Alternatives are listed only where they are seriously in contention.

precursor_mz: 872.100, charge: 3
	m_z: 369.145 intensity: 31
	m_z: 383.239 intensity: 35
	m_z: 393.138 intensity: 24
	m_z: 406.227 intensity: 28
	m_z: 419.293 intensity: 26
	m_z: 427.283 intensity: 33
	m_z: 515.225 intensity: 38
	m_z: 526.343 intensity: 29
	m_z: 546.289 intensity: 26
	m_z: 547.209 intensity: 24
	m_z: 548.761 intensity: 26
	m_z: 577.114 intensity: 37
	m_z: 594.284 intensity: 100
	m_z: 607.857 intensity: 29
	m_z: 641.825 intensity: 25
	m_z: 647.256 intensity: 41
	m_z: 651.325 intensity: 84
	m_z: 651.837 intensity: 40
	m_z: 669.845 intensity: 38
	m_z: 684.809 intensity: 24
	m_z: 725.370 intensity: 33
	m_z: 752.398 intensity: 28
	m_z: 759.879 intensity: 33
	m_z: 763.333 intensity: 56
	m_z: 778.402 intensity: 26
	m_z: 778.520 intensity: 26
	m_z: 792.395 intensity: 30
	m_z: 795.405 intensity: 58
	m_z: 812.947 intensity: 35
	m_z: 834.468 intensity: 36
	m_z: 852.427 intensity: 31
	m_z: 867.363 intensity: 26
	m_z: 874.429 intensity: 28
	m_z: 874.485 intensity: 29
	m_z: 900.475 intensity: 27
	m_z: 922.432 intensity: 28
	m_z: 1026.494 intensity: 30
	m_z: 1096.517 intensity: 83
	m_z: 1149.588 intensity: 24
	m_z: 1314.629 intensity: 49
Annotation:
y4 406.227
y10 1096.517
y10++ 548.761
y12 1314.629
Possible peptides:
- LADGGGNAFDVAVIFAANINYDTGTK (0.60)

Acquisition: Protein cleavage by trypsin. Spectra were acquired by CID fragmentation; the instrument was timsTOF Pro.